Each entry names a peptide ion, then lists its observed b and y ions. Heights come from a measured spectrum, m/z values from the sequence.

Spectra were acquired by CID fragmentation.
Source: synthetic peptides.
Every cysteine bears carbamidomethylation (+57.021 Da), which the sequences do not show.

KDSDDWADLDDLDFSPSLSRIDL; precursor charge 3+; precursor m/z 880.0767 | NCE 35
1738.708  0.09 b15 / 1651.676  0.05 b14 / 1592.780  0.02 y14 / 1504.607  0.07 b13 / 1389.580  0.08 b12 /
1362.726  0.03 y12 / 1276.496  0.08 b11 / 1255.564  0.11 y22^2 / 1254.064  0.13 b22^2 / 1249.642  0.14 y11 /
1196.551  0.88 b21^2 / 1161.469  0.08 b10 / 1154.534  0.07 y20^2 / 1140.009  0.24 b20^2 / 1134.615  0.18 y10 /
1061.958  0.12 b19^2 / 1046.443  0.13 b9 / 1039.507  0.11 y18^2 / 1018.442  0.27 b18^2 / 987.547  0.50 y9 /
946.468  0.06 y17^2 / 933.358  0.12 b8 / 918.384  0.08 b16^2 / 900.515  1.00 y8 / 869.858  0.33 b15^2 /
853.436  0.18 y15^2 / 826.342  0.44 b14^2 / 818.332  0.16 b7 / 803.462  0.26 y7 / 796.894  0.15 y14^2 /
752.807  0.26 b13^2 / 747.294  0.35 b6 / 739.380  0.12 y13^2 / 716.430  0.24 y6 / 695.294  0.17 b12^2 /
681.867  0.14 y12^2 / 638.752  0.12 b11^2 / 625.325  0.09 y11^2 / 603.346  0.29 y5 / 581.238  0.08 b10^2 /
567.811  0.11 y10^2 / 561.215  0.07 b5 / 516.314  0.13 y4 / 494.277  0.09 y9^2 / 467.183  0.02 b8^2 /
450.761  0.26 y8^2 / 446.188  0.06 b4 / 402.235  0.02 y7^2 / 374.151  0.03 b6^2 / 360.213  0.05 y3 /
331.161  0.04 b3 / 302.177  0.02 y5^2 / 281.111  0.02 b5^2 / 247.129  0.01 y2

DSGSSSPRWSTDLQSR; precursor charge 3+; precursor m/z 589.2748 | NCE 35
1263.524  0.01 b12 / 1245.633  0.01 y10 / 1148.581  0.01 y9 / 1148.497  0.01 b11 / 1047.449  0.01 b10 /
992.480  0.01 y8 / 960.417  0.01 b9 / 825.895  0.01 y15^2 / 806.400  0.03 y7 / 796.353  0.02 b15^2 /
782.379  1.00 y14^2 / 774.338  0.04 b8 / 753.868  0.24 y13^2 / 752.837  0.03 b14^2 / 719.368  0.07 y6 /
710.352  0.65 y12^2 / 688.807  0.03 b13^2 / 666.836  0.40 y11^2 / 632.265  0.03 b12^2 / 623.320  0.24 y10^2 /
618.321  0.05 y5 / 618.237  0.05 b7 / 574.794  0.05 y9^2 / 574.752  0.05 b11^2 / 524.228  0.04 b10^2 /
521.184  0.04 b6 / 503.294  0.11 y4 / 496.743  0.03 y8^2 / 480.712  0.02 b9^2 / 434.152  0.05 b5 /
403.704  0.01 y7^2 / 390.210  0.04 y3 / 360.188  0.01 y6^2 / 347.120  0.07 b4 / 309.664  0.01 y5^2 /
262.151  0.01 y2 / 260.088  0.01 b3 / 252.150  0.01 y4^2 / 203.066  0.06 b2 / 175.119  0.02 y1

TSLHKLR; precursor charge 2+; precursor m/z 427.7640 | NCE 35
753.473  0.02 y6 / 680.409  0.16 b6 / 666.441  0.29 y5 / 567.325  0.14 b5 / 553.357  0.95 y4 /
439.230  0.17 b4 / 416.298  0.71 y3 / 377.240  0.34 y6^2 / 333.724  1.00 y5^2 / 302.171  0.03 b3 /
288.203  0.30 y2 / 284.166  0.18 b5^2 / 277.182  0.61 y4^2 / 220.119  0.01 b4^2 / 189.087  0.15 b2 /
175.119  0.24 y1

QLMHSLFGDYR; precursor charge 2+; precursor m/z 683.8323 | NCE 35
1238.599  0.01 y10 / 1192.546  0.02 b10 / 1125.515  0.09 y9 / 1029.482  0.33 b9 / 994.474  0.16 y8 /
914.455  0.01 b8 / 857.434  0.23 b7 / 857.415  0.23 y7 / 770.383  0.10 y6 / 710.365  0.04 b6 /
657.299  0.17 y5 / 597.281  0.04 b5 / 596.776  0.03 b10^2 / 563.261  0.12 y9^2 / 515.245  0.01 b9^2 /
510.249  0.12 b4 / 510.231  0.12 y4 / 497.741  0.06 y8^2 / 453.209  0.03 y3 / 429.221  0.03 b7^2 /
429.211  0.03 y7^2 / 385.695  0.01 y6^2 / 373.190  0.04 b3 / 338.182  1.00 y2 / 329.153  0.01 y5^2 /
299.144  0.01 b5^2 / 242.150  0.02 b2

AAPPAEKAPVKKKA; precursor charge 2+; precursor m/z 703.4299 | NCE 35
1188.710  0.03 b12 / 1166.726  0.01 y11 / 1069.673  0.01 y10 / 1060.615  0.04 b11 / 833.452  0.01 b9 /
741.498  0.03 y7 / 736.399  0.02 b8 / 670.461  0.03 y6 / 667.911  0.08 y13^2 / 665.362  0.01 b7 /
658.906  0.24 b13^2 / 632.393  1.00 y12^2 / 583.866  0.03 y11^2 / 474.340  0.01 y4 / 408.224  0.01 b5 /
346.245  0.01 y3 / 218.150  0.01 y2

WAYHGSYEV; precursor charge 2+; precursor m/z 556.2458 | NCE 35
994.405  0.17 b8 / 925.405  0.04 y8 / 865.363  0.12 b7 / 854.368  0.05 y7 / 702.299  0.05 b6 /
691.305  0.01 y6 / 615.267  0.01 b5 / 497.706  1.00 b8^2 / 497.224  0.81 y4 / 463.206  0.06 y8^2 /
433.185  0.03 b7^2 / 421.187  0.05 b3 / 410.192  0.09 y3 / 346.156  0.03 y6^2 / 308.137  0.01 b5^2 /
258.124  0.02 b2 / 247.129  0.04 y2

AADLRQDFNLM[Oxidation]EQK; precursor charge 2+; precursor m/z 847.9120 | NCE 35
1552.742  0.01 y12 / 1548.711  0.09 b13 / 1420.653  0.11 b12 / 1324.631  0.01 y10 / 1291.610  0.08 b11 /
1168.530  0.03 y9 / 1144.575  0.19 b10 / 1040.472  0.07 y8 / 1031.490  0.07 b9 / 925.445  0.19 y7 /
917.448  0.06 b8 / 812.393  0.01 y13^2 / 778.376  0.03 y6 / 776.875  0.06 y12^2 / 774.859  0.06 b13^2 /
770.379  0.30 b7 / 719.361  1.00 y11^2 / 710.830  0.09 b12^2 / 664.333  0.04 y5 / 655.352  0.04 b6 /
646.309  0.03 b11^2 / 584.769  0.02 y9^2 / 551.249  0.05 y4 / 527.294  0.04 b5 / 516.249  0.01 b9^2 /
463.226  0.01 y7^2 / 459.227  0.01 b8^2 / 404.214  0.02 y3 / 371.193  0.01 b4 / 275.171  0.03 y2 /
258.108  0.04 b3

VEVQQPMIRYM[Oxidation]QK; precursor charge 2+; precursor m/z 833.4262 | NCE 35
1519.740  0.03 b12 / 1437.734  0.02 y11 / 1391.681  0.07 b11 / 1338.666  0.03 y10 / 1244.646  0.06 b10 /
1210.607  0.12 y9 / 1082.549  1.00 y8 / 1081.582  0.15 b9 / 985.496  0.03 y7 / 925.481  0.06 b8 /
854.455  0.03 y6 / 812.397  0.08 b7 / 783.892  0.07 y12^2 / 760.373  0.05 b12^2 / 741.371  0.18 y5 /
719.371  0.72 y11^2 / 696.344  0.02 b11^2 / 681.357  0.03 b6 / 669.836  0.14 y10^2 / 605.807  0.04 y9^2 /
585.270  0.09 y4 / 584.304  0.12 b5 / 541.778  0.02 y8^2 / 493.252  0.01 y7^2 / 456.245  0.05 b4 /
422.207  0.04 y3 / 328.187  0.04 b3 / 275.171  0.02 y2

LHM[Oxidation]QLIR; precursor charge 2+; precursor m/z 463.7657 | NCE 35
813.440  0.01 y6 / 752.412  0.09 b6 / 676.381  1.00 y5 / 639.328  0.07 b5 / 529.346  0.17 y4 /
526.244  0.02 b4 / 407.224  0.98 y6^2 / 401.287  0.04 y3 / 398.186  0.10 b3 / 376.710  0.01 b6^2 /
338.694  0.01 y5^2 / 320.168  0.01 b5^2 / 288.203  0.07 y2 / 265.176  0.01 y4^2 / 251.150  0.67 b2 /
175.119  0.08 y1

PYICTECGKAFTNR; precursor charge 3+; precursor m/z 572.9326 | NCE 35
1343.583  0.01 y11 / 1183.552  0.01 y10 / 1109.475  0.01 b9 / 1082.505  0.01 y9 / 981.380  0.01 b8 /
953.462  0.01 y8 / 924.359  0.01 b7 / 810.369  0.29 y13^2 / 793.432  0.02 y7 / 771.839  0.01 b13^2 /
764.328  0.02 b6 / 736.410  0.01 y6 / 728.837  1.00 y12^2 / 714.818  0.01 b12^2 / 672.295  0.46 y11^2 /
664.294  0.03 b11^2 / 635.286  0.01 b5 / 608.315  0.10 y5 / 592.280  0.09 y10^2 / 555.241  0.02 b9^2 /
541.756  0.03 y9^2 / 537.278  0.08 y4 / 534.238  0.02 b4 / 477.235  0.07 y8^2 / 397.219  0.01 y7^2 /
390.210  0.02 y3 / 374.207  0.04 b3 / 368.709  0.01 y6^2 / 289.162  0.01 y2 / 269.143  0.01 y4^2 /
261.123  0.14 b2 / 175.119  0.01 y1

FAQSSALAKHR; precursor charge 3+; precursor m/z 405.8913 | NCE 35
904.489  0.01 b9 / 869.495  0.01 y8 / 782.463  0.01 y7 / 776.394  0.01 b8 / 705.357  0.01 b7 /
695.431  0.01 y6 / 624.394  0.01 y5 / 592.273  0.01 b6 / 534.799  0.28 y10^2 / 521.277  0.01 b10^2 /
521.235  0.01 b5 / 511.310  0.01 y4 / 499.281  1.00 y9^2 / 452.748  0.01 b9^2 / 440.273  0.01 y3 /
435.251  0.31 y8^2 / 434.203  0.01 b4 / 391.735  0.03 y7^2 / 348.219  0.01 y6^2 / 347.171  0.03 b3 /
312.178  0.02 y2 / 256.159  0.01 y4^2 / 219.113  0.16 b2 / 175.119  0.01 y1 / 156.593  0.01 y2^2

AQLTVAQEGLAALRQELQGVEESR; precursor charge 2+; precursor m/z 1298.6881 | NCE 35
1978.072  0.04 b19 / 1921.050  0.13 b18 / 1792.992  0.13 b17 / 1755.935  0.09 y16 / 1698.913  0.02 y15 /
1679.907  0.42 b16 / 1585.829  0.04 y14 / 1550.865  0.11 b15 / 1514.792  0.05 y13 / 1443.755  0.03 y12 /
1422.806  0.16 b14 / 1330.671  0.02 y11 / 1266.705  0.18 b13 / 1263.170  0.05 y23^2 / 1211.632  0.01 b23^2 /
1174.570  0.22 y10 / 1153.621  0.03 b12 / 1103.595  0.03 b21^2 / 1092.074  0.05 y20^2 / 1082.584  0.04 b11 /
1046.511  0.13 y9 / 1011.547  0.03 b10 / 942.992  0.06 y17^2 / 917.469  0.57 y8 / 898.463  0.01 b9 /
896.999  0.01 b17^2 / 878.471  1.00 y16^2 / 841.441  0.04 b8 / 840.457  0.04 b16^2 / 804.385  0.08 y7 /
793.418  0.03 y14^2 / 757.900  0.02 y13^2 / 712.399  0.01 b7 / 676.326  0.18 y6 / 619.305  0.03 y5 /
584.340  0.01 b6 / 520.236  0.04 y4 / 513.303  0.01 b5 / 414.235  0.01 b4 / 391.194  0.05 y3

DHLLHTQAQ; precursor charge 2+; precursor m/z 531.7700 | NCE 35
947.506  0.01 y8 / 916.464  1.00 b8 / 845.426  0.43 b7 / 810.447  0.38 y7 / 717.368  0.13 b6 /
697.363  0.30 y6 / 616.320  0.27 b5 / 584.279  0.19 y5 / 479.261  0.27 b4 / 474.257  0.71 y8^2 /
458.735  0.71 b8^2 / 447.220  0.20 y4 / 423.217  0.28 b7^2 / 405.727  0.03 y7^2 / 366.177  0.26 b3 /
359.188  0.03 b6^2 / 349.185  0.02 y6^2 / 346.172  0.05 y3 / 253.093  0.41 b2 / 240.134  0.07 b4^2 /
218.114  0.20 y2

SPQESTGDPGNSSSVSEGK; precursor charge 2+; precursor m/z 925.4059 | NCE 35
1703.699  0.01 b18 / 1665.720  0.01 y17 / 1646.678  0.02 b17 / 1537.661  0.03 y16 / 1517.635  0.01 b16 /
1430.603  0.06 b15 / 1408.619  0.09 y15 / 1331.535  0.01 b14 / 1321.587  0.07 y14 / 1244.503  0.01 b13 /
1220.539  0.10 y13 / 1163.517  0.06 y12 / 1157.471  0.02 b12 / 1070.438  0.03 b11 / 1048.491  1.00 y11 /
956.396  0.01 b10 / 951.438  0.02 y10 / 899.374  0.01 b9 / 894.416  0.03 y9 / 881.890  0.02 y18^2 /
833.364  0.04 y17^2 / 802.321  0.56 b8 / 780.373  0.05 y8 / 769.334  0.01 y16^2 / 704.813  0.01 y15^2 /
693.341  0.04 y7 / 687.294  0.01 b7 / 661.297  0.01 y14^2 / 630.273  0.02 b6 / 610.773  0.01 y13^2 /
606.309  0.03 y6 / 582.262  0.01 y12^2 / 529.225  0.03 b5 / 524.749  0.01 y11^2 / 519.277  0.02 y5 /
476.223  0.01 y10^2 / 442.193  0.06 b4 / 420.209  0.07 y4 / 333.177  0.01 y3 / 313.151  0.01 b3